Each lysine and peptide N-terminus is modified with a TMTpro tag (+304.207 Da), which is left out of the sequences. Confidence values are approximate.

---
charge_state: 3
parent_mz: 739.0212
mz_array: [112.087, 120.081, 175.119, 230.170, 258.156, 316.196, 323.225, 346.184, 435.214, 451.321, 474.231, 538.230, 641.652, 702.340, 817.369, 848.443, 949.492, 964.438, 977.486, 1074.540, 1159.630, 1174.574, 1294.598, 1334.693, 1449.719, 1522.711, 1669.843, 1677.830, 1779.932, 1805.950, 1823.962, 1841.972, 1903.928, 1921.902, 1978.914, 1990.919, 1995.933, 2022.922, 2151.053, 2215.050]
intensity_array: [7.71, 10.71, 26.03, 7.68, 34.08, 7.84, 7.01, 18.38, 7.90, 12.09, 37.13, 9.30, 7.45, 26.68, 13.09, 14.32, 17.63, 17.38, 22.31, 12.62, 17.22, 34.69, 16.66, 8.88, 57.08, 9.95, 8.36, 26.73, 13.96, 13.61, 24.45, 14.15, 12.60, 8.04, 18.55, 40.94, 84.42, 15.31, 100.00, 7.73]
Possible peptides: {"EREEEPLFDIDSEM[Oxidation]R": "confident"}
Chemical formula: C87[13C]7H148N22[15N]2O35S; Calculated monoisotopic mass: 2214.0435 Da; Explained intensity: 47%; Bond coverage: 7 of 14; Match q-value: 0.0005; From protein: Titin (TTN, Q8WZ42); Protein positions: 27106-27120; Species: Homo sapiens; Residues the ladder does not order: E1-E4, L7-F8, I10-D11, S12-M14
Peak labels: {"imm R-NH3": 112.087, "imm F": 120.081, "y1+": 175.119, "y2-CH4SO+": 258.156, "y4-CH4SO+": 474.231, "y4+": 538.230, "y6-CH4SO+": 702.340, "y7-CH4SO+": 817.369, "b4+": 848.443, "a5+": 949.492, "y8-CH4SO+": 964.438, "b5+": 977.486, "b6+": 1074.540, "y10-CH4SO+": 1174.574, "b8+": 1334.693, "b9+": 1449.719, "b11+": 1677.830, "b14-H2O+": 2022.922, "p+": 2215.050}

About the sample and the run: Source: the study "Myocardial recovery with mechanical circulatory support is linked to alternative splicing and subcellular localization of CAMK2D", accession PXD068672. The sample was sourced from Homo sapiens. The study looks for molecular signatures of myocardial recovery after left ventricular assist device (LVAD) support in heart failure. Paired pre- and post-LVAD left ventricular samples from responders and non-responders, plus non-failing control hearts, were profiled by TMTpro quantitative proteomics and phosphoproteomics. enzyme=trypsin. Spectrometer: Q Exactive HF-X. Fragment m/z values are singly charged equivalents where a charge could be assigned, and as recorded otherwise.